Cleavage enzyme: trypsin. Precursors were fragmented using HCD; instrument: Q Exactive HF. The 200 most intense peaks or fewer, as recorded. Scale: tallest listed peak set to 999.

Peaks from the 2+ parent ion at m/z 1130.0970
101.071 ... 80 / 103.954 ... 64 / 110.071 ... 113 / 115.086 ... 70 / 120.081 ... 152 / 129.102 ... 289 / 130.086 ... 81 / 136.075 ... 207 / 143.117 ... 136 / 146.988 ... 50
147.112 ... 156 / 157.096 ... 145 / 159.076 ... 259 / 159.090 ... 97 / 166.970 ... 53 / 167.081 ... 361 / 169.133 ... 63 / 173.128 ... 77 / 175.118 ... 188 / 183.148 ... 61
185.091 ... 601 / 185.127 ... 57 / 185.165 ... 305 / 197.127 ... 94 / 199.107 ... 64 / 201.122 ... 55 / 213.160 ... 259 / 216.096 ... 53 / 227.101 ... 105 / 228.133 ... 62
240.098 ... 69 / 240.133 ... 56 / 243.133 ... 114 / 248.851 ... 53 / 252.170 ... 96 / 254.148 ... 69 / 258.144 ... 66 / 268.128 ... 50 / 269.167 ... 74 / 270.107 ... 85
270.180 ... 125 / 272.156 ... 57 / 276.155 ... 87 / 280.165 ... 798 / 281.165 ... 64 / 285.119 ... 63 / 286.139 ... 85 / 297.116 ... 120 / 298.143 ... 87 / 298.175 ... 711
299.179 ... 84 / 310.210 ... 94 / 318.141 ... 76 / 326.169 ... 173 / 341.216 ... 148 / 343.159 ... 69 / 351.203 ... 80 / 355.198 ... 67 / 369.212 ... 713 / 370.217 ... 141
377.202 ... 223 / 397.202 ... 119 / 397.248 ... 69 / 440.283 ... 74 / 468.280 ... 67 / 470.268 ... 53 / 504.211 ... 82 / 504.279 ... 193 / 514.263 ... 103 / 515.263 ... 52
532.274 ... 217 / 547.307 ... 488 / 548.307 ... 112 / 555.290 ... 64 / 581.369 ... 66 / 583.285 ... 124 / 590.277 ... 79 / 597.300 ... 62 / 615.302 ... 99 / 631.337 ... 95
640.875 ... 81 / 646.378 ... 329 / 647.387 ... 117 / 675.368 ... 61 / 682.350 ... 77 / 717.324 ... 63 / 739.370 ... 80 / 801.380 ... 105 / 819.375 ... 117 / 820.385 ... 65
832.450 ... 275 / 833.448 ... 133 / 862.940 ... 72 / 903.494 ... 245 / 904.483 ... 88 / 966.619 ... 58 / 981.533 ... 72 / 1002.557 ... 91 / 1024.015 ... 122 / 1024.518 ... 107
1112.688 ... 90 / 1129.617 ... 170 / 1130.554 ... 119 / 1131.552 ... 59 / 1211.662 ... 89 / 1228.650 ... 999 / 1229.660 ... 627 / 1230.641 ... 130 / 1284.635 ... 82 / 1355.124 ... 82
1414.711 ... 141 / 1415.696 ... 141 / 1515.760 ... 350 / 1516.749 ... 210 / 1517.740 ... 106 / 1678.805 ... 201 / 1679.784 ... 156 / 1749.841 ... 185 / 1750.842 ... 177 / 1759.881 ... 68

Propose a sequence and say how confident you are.
1. VIPSIAYTE[Carbamidomethyl]PEVAWVGLTEK | 90%

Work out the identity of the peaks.
1228.650 (y11), 280.165 (int. IPS-H2O), 369.212 (int. PSIA), 298.175 (int. IPS), 1229.660 (y11 M+1), 547.307 (y5), 1515.760 (y13), 646.378 (y6), 185.165 (a2), 129.102 (y1-H2O), 832.450 (y7), 213.160 (b2), 903.494 (y8), 377.202 (y3), 532.274 (int. PSIAY), 136.075 (imm. Y), 1678.805 (y14), 1749.841 (y15), 1750.842 (y15 M+1), 326.169 (int. PEV), 147.112 (y1), 370.217 (int. PSIA M+1), 1414.711 (y12), 833.448 (y7 M+1), 270.180 (int. VGL), 583.285 (int. PEVAW), 1024.015 (y18 2+), 647.387 (y6 M+1), 548.307 (y5 M+1), 1024.518 (y18 2+ M+1), 159.090 (imm. W), 310.210 (b3), 1002.557 (y9), 276.155 (y2), 299.179 (int. IPS M+1), 130.086 (y1-NH3), 682.350 (int. PEVAWV), 397.248 (b4), 581.369 (b6), 258.144 (y2-H2O), 281.165 (int. IPS-H2O M+1)

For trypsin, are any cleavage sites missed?
Missed sites: 0.

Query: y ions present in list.
y1, y2, y3, y5, y6, y7, y8, y9, y11, y12, y13, y14, y15 and y18.

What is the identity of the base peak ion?
The m/z 1228.650 peak is y11, meaning the last 11 residues (PEVAWVGLTEK), charge 1+.

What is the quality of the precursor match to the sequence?
Against the calculated m/z of 1130.0990, the error is -1.8 ppm.